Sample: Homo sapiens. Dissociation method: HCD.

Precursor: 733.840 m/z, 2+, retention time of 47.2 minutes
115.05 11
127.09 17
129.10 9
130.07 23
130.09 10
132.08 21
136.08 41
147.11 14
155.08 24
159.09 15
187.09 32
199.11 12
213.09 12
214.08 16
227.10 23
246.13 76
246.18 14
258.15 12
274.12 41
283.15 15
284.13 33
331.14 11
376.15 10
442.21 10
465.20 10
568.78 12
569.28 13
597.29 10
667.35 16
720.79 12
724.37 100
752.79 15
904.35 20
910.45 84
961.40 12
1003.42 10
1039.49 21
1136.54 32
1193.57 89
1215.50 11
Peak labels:
- y1, 147.11
- y2, 246.18
- y6, 667.35
- y7, 724.37
- y8, 910.45
- y9, 1039.49
- y10, 1136.54
- y10++, 568.78
- y11, 1193.57
- y11++, 597.29
- b2, 274.12
- b3, 331.14
- y1-H2O, 129.10
- y1-NH3, 130.09
- a2, 246.13
- GP-CO internal, 127.09
- GP internal, 155.08
- PE-CO internal, 199.11
- PE internal, 227.10
- GPE internal, 284.13
- Y immonium, 136.08
- W immonium, 159.09
- y10++ isotope, 569.28
ID: SWGPEWGSNGYVK
Conf.: firm
Molecular formula: C68H91N17O20
Calculated mass: 1465.6626 Da
From protein: Cathepsin L2 (CTSV, O60911)
Protein positions: 302-314
Species: Homo sapiens